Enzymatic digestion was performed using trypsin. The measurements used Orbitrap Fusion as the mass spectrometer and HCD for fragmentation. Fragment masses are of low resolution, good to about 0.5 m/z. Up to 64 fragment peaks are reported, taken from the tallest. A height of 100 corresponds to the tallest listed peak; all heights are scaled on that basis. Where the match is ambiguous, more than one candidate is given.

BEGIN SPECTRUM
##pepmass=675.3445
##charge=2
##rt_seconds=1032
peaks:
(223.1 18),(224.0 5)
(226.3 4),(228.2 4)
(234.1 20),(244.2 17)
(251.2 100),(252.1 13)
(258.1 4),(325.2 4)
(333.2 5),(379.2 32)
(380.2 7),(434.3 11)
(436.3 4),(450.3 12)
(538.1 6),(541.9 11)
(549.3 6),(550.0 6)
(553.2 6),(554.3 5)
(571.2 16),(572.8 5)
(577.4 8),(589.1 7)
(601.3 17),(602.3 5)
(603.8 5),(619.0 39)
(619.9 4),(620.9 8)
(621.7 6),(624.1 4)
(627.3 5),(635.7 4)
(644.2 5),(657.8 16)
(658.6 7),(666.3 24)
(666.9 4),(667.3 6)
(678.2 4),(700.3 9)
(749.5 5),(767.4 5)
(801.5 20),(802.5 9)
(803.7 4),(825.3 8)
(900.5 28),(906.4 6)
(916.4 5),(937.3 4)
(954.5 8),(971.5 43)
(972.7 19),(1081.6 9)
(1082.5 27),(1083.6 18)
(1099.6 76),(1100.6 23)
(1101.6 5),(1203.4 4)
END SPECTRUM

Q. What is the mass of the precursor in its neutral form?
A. It comes to 1348.674 Da, via (m/z − 1.00728) × 2.

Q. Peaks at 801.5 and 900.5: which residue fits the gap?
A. Measured gap 99.0 versus residue mass 99.1: a match to valine (V).

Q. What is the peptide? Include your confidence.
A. LHQAVTEHTGEK 0.99

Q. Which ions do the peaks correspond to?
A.
223.1	a2+
234.1	b2-NH3+
251.2	b2+
258.1	y2-H2O+
333.2	y3+
379.2	b3+
380.2	b3+ isotope
434.3	y4+
450.3	b4+
549.3	b5+
553.2	y5-H2O+
571.2	y5+
619.0	y11++
666.3	precursor-H2O++
700.3	y6+
801.5	y7+
802.5	y7+ isotope
900.5	y8+
916.4	b8+
954.5	y9-NH3+
971.5	y9+
972.7	y9+ isotope
1081.6	y10-H2O+
1082.5	y10-NH3+
1083.6	y10-NH3+ isotope
1099.6	y10+
1100.6	y10+ isotope